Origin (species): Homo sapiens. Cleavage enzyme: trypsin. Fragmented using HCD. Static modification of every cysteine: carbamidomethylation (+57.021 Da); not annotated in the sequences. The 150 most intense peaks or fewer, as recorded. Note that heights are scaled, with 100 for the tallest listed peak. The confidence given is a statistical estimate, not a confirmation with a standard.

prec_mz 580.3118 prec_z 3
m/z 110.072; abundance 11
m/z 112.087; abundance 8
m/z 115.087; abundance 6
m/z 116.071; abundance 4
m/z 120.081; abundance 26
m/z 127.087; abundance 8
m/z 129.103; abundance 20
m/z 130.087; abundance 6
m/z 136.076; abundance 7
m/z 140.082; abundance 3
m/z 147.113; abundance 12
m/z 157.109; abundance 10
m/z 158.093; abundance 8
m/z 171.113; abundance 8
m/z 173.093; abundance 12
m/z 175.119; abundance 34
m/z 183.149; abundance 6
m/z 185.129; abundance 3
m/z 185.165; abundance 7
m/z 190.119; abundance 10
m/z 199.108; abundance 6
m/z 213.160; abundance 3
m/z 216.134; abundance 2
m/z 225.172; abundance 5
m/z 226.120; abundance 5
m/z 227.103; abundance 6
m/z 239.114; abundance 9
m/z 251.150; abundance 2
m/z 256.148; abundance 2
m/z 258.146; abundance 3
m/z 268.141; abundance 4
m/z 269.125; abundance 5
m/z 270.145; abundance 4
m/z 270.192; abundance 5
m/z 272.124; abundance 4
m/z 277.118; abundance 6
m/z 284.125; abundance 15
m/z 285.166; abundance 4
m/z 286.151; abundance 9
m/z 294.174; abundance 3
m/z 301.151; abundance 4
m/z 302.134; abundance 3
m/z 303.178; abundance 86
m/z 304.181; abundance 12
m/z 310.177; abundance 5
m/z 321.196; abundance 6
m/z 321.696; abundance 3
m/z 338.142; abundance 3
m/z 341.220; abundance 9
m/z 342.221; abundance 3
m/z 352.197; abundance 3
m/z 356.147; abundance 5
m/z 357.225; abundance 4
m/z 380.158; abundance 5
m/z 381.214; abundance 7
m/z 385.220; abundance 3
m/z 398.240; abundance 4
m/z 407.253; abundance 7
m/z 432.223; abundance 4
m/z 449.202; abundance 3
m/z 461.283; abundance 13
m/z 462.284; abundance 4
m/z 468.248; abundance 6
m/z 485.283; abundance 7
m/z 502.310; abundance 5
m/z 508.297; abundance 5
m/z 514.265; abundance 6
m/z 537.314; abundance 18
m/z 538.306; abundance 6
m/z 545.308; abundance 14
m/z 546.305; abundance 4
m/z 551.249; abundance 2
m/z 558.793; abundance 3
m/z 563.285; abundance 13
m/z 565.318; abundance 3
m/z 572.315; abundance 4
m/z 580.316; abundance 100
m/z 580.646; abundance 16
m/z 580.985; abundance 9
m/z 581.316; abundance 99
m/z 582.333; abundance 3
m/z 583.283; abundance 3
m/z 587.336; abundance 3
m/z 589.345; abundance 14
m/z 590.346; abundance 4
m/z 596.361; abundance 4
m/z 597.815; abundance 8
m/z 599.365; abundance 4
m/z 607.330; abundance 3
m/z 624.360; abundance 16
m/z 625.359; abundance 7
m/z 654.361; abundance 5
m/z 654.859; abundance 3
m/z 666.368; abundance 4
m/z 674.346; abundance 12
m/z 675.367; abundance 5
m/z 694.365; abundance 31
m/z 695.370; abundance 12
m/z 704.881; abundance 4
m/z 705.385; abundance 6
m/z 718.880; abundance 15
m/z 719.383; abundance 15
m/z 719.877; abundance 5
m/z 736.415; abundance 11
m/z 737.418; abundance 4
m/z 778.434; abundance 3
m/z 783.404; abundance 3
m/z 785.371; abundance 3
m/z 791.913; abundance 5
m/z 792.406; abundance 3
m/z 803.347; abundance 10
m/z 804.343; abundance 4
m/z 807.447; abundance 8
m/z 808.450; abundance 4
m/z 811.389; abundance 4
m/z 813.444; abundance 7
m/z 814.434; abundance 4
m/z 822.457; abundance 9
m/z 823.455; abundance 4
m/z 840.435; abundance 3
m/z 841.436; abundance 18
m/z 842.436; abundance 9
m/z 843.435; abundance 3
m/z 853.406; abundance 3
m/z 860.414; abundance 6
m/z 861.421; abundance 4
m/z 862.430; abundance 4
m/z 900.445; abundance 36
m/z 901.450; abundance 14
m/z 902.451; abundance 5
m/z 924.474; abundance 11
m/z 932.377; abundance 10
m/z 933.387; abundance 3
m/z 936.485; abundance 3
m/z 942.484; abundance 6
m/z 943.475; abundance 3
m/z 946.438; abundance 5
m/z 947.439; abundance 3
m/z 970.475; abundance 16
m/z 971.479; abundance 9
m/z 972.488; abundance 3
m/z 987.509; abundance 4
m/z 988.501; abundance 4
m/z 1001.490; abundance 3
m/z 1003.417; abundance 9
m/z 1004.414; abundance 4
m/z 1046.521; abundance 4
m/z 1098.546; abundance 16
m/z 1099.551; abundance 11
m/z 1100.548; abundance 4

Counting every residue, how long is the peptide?
Length: 14 residues.

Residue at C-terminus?
Arginine (R).

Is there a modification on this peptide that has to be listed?
Modifications to report: none.

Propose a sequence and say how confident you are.
RLSQRPTPEELEQR
Estimated confidence: 99%
Other candidates: none found

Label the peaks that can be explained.
* 112.087 = immonium R-NH3
* 127.087 = b2-NH3++
* 157.109 = y1-H2O
* 158.093 = y1-NH3
* 175.119 = y1
* 270.192 = b2
* 285.166 = y2-H2O
* 286.151 = y2-NH3
* 303.178 = y2
* 304.181 = y2 isotope
* 321.196 = b5++
* 321.696 = b5++ isotope
* 356.147 = int PEE
* 357.225 = b3
* 432.223 = y3
* 485.283 = b4
* 545.308 = y4
* 580.316 = prec+++
* 580.646 = prec+++ isotope
* 580.985 = prec+++ 2nd isotope
* 597.815 = b10++
* 624.360 = b5-NH3
* 625.359 = b5-NH3 isotope
* 654.361 = b11++
* 654.859 = b11++ isotope
* 674.346 = y5
* 718.880 = b12++
* 719.383 = b12++ isotope
* 783.404 = y13-NH3++
* 791.913 = y13++
* 822.457 = b7-NH3
* 823.455 = b7-NH3 isotope
* 900.445 = y7
* 901.450 = y7 isotope
* 902.451 = y7 2nd isotope
* 1001.490 = y8
* 1098.546 = y9
* 1099.551 = y9 isotope
* 1100.548 = y9 2nd isotope

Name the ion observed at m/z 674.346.
m/z 674.346 is y5: the last 5 residues (ELEQR), charge 1+.

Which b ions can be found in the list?
b2, b3, b4, b5, b10, b11 and b12.

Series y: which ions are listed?
y1, y2, y3, y4, y5, y7, y8, y9 and y13.

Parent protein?
Phosphatase and actin regulator 4 (PHACTR4, Q8IZ21), residues 588 to 601.